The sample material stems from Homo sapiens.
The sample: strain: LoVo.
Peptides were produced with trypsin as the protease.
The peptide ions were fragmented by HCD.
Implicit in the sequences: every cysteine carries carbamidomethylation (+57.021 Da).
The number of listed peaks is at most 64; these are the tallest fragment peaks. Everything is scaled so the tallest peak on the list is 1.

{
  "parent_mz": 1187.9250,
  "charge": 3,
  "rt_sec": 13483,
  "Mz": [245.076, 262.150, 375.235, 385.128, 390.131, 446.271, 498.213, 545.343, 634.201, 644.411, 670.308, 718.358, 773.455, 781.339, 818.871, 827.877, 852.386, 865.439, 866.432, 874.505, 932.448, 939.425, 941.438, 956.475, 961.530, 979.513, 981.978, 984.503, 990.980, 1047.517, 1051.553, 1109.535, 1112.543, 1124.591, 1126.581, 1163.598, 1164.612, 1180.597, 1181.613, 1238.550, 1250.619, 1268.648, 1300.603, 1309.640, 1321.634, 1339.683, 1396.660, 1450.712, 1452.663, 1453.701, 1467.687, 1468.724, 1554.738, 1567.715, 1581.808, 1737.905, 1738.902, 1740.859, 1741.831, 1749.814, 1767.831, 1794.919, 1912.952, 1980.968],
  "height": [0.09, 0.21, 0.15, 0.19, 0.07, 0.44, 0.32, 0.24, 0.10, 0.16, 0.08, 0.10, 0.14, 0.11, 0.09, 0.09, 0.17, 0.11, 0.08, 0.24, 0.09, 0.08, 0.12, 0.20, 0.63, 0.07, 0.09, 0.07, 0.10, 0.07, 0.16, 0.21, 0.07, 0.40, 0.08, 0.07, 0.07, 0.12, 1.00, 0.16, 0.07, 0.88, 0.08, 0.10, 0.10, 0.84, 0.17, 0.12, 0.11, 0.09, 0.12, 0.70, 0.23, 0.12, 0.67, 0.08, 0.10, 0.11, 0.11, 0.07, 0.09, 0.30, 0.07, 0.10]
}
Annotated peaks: y2+ = 262.150, y3+ = 375.235, y4+ = 446.271, y5+ = 545.343, y6+ = 644.411, y7+ = 773.455, y8+ = 874.505, y9+ = 961.530, y10+ = 1124.591, y11+ = 1181.613, y12+ = 1268.648, y13+ = 1339.683, y14+ = 1468.724, y15+ = 1581.808, y17+ = 1737.905, y18+ = 1794.919, b3+ = 385.128, b4+ = 498.213, b6+ = 781.339, b7+ = 852.386, b11+ = 1238.550, b12++ = 670.308, b14+ = 1567.715, b15++ = 827.877, b16+ = 1767.831, b18++ = 941.438, b19++ = 990.980, b20++ = 1047.517, y11-H2O+ = 1163.598, y14-H2O+ = 1450.712, b15-H2O++ = 818.871, b16-H2O+ = 1749.814, b18-H2O++ = 932.448, b19-H2O++ = 981.978, y11-H2O+ 13C = 1164.612, y17+ 13C = 1738.902
Sequence: SCHLPWASGLETLDSLGGVLEASGYSTEVVALSR (very high)
Modifications: only the fixed ones | Chemical formula: C155H245N41O53S | Theoretical neutral mass: 3560.7457 Da | Intensity explained: 75% | Cleavages seen: 25 of 33 | From protein: Leptin (LEP, P41159)